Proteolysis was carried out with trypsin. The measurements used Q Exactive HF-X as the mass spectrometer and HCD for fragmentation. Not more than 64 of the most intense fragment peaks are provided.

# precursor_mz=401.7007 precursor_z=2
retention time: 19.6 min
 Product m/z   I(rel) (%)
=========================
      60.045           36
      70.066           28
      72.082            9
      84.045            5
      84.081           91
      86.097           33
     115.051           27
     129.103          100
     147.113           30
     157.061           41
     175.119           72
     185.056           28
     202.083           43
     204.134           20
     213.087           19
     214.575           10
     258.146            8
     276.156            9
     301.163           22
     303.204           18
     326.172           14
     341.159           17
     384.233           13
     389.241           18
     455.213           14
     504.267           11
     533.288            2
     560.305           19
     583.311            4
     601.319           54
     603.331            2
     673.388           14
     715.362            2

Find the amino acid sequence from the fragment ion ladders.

The uncharged mass of the precursor at m/z 401.7007 (2+) is 801.387 Da.

y ladder, read from the C-terminal end, beginning with water plus a proton (19.018):
y1 147.113: +128.095 = K
y2 276.156: +129.043 = E
y3 389.241: +113.085 = L/I
y4 504.267: +115.026 = D
y5 601.319: +97.052 = P
y6 715.362: +114.043 = N
What remains between the final y ion and the whole peptide (MH+)? 87.03 = S

The peptide comes out as SNPDLEK, calculated mass 801.387 Da. Caveat: nothing in these steps tells L from I.

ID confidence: 0.99
Identified fragments:
129.103: y1-H2O
84.081: immonium K-NH3
601.319: y5
202.083: b2
60.045: a1
86.097: immonium L/I
147.113: y1
185.056: b2-NH3
70.066: immonium P
301.163: y5++
389.241: y3
326.172: internal PDL
455.213: internal PDLE
504.267: y4
276.156: y2
258.146: y2-H2O
84.045: immonium E-H2O
583.311: y5-H2O
715.362: y6